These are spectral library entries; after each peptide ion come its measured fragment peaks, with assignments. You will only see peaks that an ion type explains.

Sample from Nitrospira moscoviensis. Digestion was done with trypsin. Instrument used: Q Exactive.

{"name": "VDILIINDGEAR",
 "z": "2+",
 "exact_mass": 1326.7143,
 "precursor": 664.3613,
 "mz_values": [102.055, 112.086, 158.092, 173.055, 175.118, 199.180, 201.123, 215.102, 227.175, 229.116, 230.076, 246.155, 300.191, 328.185, 342.201, 413.273, 432.219, 441.270, 547.246, 554.349, 644.261, 661.287, 774.369, 887.455, 1000.534, 1228.633],
 "intensity_values": [48, 83, 55, 63, 479, 395, 85, 415, 361, 97, 190, 397, 125, 999, 218, 155, 725, 292, 61, 60, 66, 497, 951, 811, 381, 93],
 "ann": ["immonium E", "immonium R-17", "y1-17", "int. DG", "y1", "int. IL-28", "int. DI-28", "b2", "int. IL", "int. DI", "int. ND", "y2", "a3", "b3", "int. DIL", "a4", "y4", "b4", "y5", "b5", "y6-17", "y6", "y7", "y8", "y9", "y11"]}
Probability correct: 99%

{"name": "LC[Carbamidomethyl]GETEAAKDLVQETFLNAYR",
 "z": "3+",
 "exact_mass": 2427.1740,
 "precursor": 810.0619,
 "mz_values": [175.118, 187.070, 200.138, 213.086, 218.059, 228.133, 229.117, 231.096, 246.126, 258.106, 270.108, 274.121, 288.118, 302.134, 331.142, 338.181, 347.101, 386.203, 409.218, 460.185, 523.260, 562.276, 562.782, 636.344, 783.410, 884.460, 995.494, 1013.499, 1078.030, 1123.551, 1124.544, 1141.559, 1188.548, 1240.624, 1353.710, 1468.745, 1596.835, 1667.862],
 "intensity_values": [573, 192, 189, 214, 167, 142, 100, 149, 372, 91, 113, 639, 92, 180, 141, 180, 401, 118, 235, 116, 542, 92, 123, 554, 579, 770, 97, 579, 246, 132, 290, 999, 135, 330, 310, 436, 187, 155],
 "ann": ["y1", "int. GE", "int. AK", "int. ET-18", "int. C[Carbamidomethyl]G", "int. VQ", "int. DL", "int. ET", "a2", "int. QE", "int. GET-18", "b2", "int. GET", "int. TEA", "b3", "y2", "int. C[Carbamidomethyl]GE", "int. AAKD", "y3", "b4", "y4", "y9-18(2+)", "y9-18(2+)+i", "y5", "y6", "y7", "y8-18", "y8", "y19(2+)", "y9-18", "y9-17", "y9", "b11", "y10", "y11", "y12", "y13", "y14"]}
Probability correct: 99%

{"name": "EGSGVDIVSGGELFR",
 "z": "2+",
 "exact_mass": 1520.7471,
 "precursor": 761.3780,
 "mz_values": [120.080, 158.092, 175.118, 187.070, 201.123, 215.137, 229.117, 243.133, 244.091, 272.122, 305.159, 313.112, 322.186, 331.122, 359.153, 402.196, 412.181, 430.196, 435.272, 527.204, 621.335, 678.346, 765.386, 864.452, 977.532, 1092.559],
 "intensity_values": [178, 72, 364, 80, 157, 147, 121, 81, 86, 178, 63, 364, 284, 179, 161, 107, 215, 75, 144, 199, 76, 232, 950, 999, 340, 739],
 "ann": ["immonium F", "y1-17", "y1", "b2", "int. DI-28", "int. EL-28", "int. DI", "int. EL", "int. GGE", "int. GVD", "y2-17", "b4-18", "y2", "b4", "int. SGVD", "a5", "b5-18", "b5", "y3", "b6-18", "y5", "y6", "y7", "y8", "y9", "y10"]}
Probability correct: 99%

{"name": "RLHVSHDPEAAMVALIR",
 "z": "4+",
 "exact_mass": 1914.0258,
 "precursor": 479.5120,
 "mz_values": [143.117, 171.111, 175.118, 199.106, 227.101, 271.174, 288.202, 298.139, 369.175, 401.286, 423.220, 471.747, 472.323, 506.318, 536.268, 571.388, 571.787, 607.306, 702.429, 730.409, 773.473, 845.432],
 "intensity_values": [138, 209, 568, 89, 168, 123, 145, 281, 174, 325, 615, 146, 999, 118, 718, 453, 893, 345, 169, 137, 98, 486],
 "ann": ["int. VA-28", "int. VA", "y1", "int. PE-28", "int. PE", "y2-17", "y2", "int. PEA", "int. PEAA", "y3", "b7(2+)", "b8(2+)", "y4", "b4", "b9(2+)", "y5", "b10(2+)", "b11(2+)", "y6", "b6", "y7", "b7"]}
Probability correct: 99%